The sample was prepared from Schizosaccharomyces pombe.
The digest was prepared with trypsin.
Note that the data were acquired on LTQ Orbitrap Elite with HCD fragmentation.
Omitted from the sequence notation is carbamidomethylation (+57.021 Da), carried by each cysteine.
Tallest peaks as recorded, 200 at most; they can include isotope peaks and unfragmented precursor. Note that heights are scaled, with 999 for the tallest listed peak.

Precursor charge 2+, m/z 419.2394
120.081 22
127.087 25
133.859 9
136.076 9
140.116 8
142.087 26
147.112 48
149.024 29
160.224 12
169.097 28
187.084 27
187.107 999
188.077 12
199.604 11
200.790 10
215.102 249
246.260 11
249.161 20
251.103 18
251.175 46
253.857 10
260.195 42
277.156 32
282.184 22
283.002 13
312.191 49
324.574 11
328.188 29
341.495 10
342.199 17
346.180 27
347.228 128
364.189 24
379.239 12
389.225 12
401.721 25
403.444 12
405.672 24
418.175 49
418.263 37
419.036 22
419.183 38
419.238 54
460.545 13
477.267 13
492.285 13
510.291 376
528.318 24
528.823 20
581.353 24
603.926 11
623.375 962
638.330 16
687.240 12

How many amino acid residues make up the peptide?
Peptide length = 7 residues.

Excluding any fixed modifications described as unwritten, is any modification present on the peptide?
No modification to report.

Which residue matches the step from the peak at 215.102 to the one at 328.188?
Gap of 113.086 observed, consistent with residue mass 113.084 for leucine or isoleucine (L/I).

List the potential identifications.
DVIYSLK (prob. 99%)

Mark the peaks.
[(147.112, "y1"), (260.195, "y2"), (347.228, "y3"), (510.291, "y4"), (623.375, "y5"), (312.191, "y5^2"), (215.102, "b2"), (328.188, "b3"), (492.285, "y4-H2O"), (187.107, "a2"), (419.238, "parent^2"), (249.161, "int IY-CO"), (251.103, "int YS"), (277.156, "int IY"), (364.189, "int IYS"), (477.267, "int IYSL"), (136.076, "imm. Y")]